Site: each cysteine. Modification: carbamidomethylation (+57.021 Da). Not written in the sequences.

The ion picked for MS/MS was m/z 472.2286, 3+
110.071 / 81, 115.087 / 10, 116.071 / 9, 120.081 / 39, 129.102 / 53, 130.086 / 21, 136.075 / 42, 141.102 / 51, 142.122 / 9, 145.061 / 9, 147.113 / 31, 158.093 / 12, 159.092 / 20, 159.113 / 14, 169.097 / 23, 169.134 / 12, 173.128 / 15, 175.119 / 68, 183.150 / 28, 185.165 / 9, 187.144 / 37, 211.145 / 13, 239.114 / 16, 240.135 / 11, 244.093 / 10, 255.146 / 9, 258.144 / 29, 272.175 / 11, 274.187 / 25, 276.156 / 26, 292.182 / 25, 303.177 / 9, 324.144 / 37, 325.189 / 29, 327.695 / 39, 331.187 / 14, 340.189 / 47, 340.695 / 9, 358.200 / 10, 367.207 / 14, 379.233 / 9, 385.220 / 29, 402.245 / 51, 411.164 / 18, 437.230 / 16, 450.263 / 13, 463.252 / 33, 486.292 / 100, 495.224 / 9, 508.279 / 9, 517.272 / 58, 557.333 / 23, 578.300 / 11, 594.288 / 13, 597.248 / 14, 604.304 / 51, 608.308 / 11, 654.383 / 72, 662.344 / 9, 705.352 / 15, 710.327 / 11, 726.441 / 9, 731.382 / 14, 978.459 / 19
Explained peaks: {"y1": 175.119, "y2": 274.187, "y3": 402.245, "y4": 517.272, "y5": 604.304, "y6": 705.352, "b3": 437.230, "b6": 710.327, "y1-NH3": 158.093, "y3-NH3": 385.220, "a2": 272.175, "int HTGD": 411.164, "immonium H": 110.071, "immonium W": 159.092}
Assignment: LWHTGDTSDQVR - confident, 99%
Molecular formula: C60H91N19O21
Monoisotopic mass: 1413.6637 Da
Precursor error: +0.2 ppm
Explained intensity: 29%
Protein's organism: Homo sapiens
Peptide ends: one end was not made by the enzyme
Order not fixed by the main ion series: L1-H3, T4-D6

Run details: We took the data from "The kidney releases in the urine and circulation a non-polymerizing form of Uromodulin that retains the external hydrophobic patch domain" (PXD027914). In terms of species, the sample is from Homo sapiens. Recorded for this sample: material: urine; method: Orbitrap Exploris 480, FAIMS 3 compensation voltages, 180 min gradient. Enzymatic digestion was performed using trypsin. The method of fragmentation was HCD.